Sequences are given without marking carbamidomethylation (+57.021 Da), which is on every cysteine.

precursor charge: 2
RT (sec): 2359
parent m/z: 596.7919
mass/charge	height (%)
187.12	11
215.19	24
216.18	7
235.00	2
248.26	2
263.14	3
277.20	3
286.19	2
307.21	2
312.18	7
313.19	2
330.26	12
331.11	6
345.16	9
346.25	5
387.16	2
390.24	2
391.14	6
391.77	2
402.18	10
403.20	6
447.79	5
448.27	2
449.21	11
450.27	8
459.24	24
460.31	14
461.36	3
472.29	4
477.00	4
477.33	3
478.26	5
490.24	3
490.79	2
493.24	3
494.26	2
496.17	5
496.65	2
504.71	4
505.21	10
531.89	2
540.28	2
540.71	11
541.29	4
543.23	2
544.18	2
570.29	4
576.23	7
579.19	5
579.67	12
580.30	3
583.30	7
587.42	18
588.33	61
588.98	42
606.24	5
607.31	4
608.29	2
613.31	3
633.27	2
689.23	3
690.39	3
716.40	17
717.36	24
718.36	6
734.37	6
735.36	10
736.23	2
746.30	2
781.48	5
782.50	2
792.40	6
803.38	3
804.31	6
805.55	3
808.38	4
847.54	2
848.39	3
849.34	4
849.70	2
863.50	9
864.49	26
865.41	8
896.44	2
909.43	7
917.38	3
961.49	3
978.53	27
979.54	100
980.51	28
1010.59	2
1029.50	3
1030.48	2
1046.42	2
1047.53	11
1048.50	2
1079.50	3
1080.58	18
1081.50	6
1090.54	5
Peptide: ITDFEQGGPTK 0.99
Modified residues: none | Theoretical neutral mass: 1191.5772 Da | Share of listed intensity explained: 30% | Cleavages seen: 9 of 10 | Source protein: Peptidyl-prolyl cis-trans isomerase (AB1Y20_021409, A0AB34JLF8) | Location: 35-45 | Organism: Prymnesium parvum | Precursor neutral mass: 1191.569 Da | Stretches of unproven order: T10-K11
Peak identities:
mz,ion
978.53,y9
717.36,b6-NH3
215.19,b2
459.24,b4-H2O or y5
587.42,y6
716.40,y7
330.26,b3
187.12,a2
449.21,a4
402.18,y4
345.16,y3
863.50,y8
312.18,b3-H2O
718.36,b6-NH3 M+1
734.37,b6
606.24,b5
570.29,y6-NH3
477.33,b4
1079.50,y10
1029.50,b10-NH3
961.49,y9-NH3
848.39,b8
248.26,y2
1030.48,b10-NH3 M+1

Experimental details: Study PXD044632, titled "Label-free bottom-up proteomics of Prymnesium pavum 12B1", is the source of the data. Biological source: Prymnesium parvum. The proteins had been digested by trypsin. Fragmentation by CID; spectra measured on Orbitrap Fusion. Expect fragment mass errors of up to 0.5 m/z.